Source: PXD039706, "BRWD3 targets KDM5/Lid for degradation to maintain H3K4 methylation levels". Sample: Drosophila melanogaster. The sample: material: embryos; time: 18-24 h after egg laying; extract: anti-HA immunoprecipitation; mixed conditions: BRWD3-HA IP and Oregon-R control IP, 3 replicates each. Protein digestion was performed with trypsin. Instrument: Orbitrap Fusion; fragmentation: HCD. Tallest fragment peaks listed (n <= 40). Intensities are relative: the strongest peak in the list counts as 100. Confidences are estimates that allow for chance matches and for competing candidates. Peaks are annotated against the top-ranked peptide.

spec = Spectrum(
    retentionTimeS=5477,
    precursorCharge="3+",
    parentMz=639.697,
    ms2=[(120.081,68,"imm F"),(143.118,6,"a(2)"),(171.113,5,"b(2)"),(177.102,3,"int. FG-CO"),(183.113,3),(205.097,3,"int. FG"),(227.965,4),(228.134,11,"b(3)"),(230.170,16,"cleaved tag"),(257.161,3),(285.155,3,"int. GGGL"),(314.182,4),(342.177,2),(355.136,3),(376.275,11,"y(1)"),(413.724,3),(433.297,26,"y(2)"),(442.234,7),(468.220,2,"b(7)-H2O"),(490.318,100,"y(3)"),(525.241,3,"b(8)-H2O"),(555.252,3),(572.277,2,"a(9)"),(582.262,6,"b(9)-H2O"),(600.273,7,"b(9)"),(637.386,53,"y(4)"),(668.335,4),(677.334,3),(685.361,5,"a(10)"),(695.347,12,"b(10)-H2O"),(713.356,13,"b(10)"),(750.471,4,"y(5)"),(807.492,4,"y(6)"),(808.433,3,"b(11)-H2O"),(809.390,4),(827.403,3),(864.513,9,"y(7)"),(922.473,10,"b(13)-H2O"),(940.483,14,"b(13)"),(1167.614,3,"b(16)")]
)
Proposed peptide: IGGSGGGGGLLGGLGGLFGGK[TMT6plex]
ID confidence: almost certain
Molecular formula: C82[13C]4H142N23[15N]O25
Bonds covered: 12 of 20
Protein: LD17368p (Osi6, Q9XZ15)
Observed mass: 1916.069 Da